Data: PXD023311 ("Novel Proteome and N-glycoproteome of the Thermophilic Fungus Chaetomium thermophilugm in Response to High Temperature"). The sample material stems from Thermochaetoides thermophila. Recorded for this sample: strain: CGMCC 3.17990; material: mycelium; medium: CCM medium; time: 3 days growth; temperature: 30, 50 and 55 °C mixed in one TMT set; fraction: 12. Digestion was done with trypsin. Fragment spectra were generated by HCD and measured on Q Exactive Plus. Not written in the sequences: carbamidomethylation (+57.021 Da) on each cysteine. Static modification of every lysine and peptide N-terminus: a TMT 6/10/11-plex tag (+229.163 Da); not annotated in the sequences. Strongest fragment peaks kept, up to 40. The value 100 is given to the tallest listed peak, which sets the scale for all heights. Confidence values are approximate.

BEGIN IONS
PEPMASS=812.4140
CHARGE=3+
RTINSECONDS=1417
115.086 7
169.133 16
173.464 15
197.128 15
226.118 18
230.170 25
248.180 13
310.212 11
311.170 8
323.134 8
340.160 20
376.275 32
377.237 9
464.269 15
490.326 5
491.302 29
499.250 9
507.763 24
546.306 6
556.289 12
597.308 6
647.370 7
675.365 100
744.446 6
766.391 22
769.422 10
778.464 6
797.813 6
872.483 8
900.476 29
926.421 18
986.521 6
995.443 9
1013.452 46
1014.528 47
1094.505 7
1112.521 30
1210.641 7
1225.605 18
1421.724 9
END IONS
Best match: FSPNPQNPVIVSCGW(+31.99)DK - 90%
Molecular formula: C103[13C]8H169N25[15N]2O32S
Backbone bonds with an ion: 12 of 16
Source protein: Putative guanine nucleotide-binding protein (CTHT_0047160, G0S9U0)
Position in protein: 156-172
Measured neutral mass: 2434.220 Da
Stretches of unproven order: P3-N4, P5-Q6, P8-V9, G14-W15
Assigned peaks:
ion	m/z
y1 +K	376.275
y2 +D	491.302
y4 +GW(+31.99)	766.391
y5 +C	926.421
y6 +S	1013.452
y7 +V	1112.521
y8 +I	1225.605
y10 +PV	1421.724
b1 +F	377.237
b2 +S	464.269
b4 +PN	675.365
b6 +PQ	900.476
b9 +NPV	1210.641
y6-H2O	995.443
y7-H2O	1094.505
a4	647.370
a6	872.483
internal PV-CO	169.133
internal PV	197.128
internal PQ	226.118
internal PVI	310.212
internal NPV	311.170
internal NPQ	340.160
cleaved tag	230.170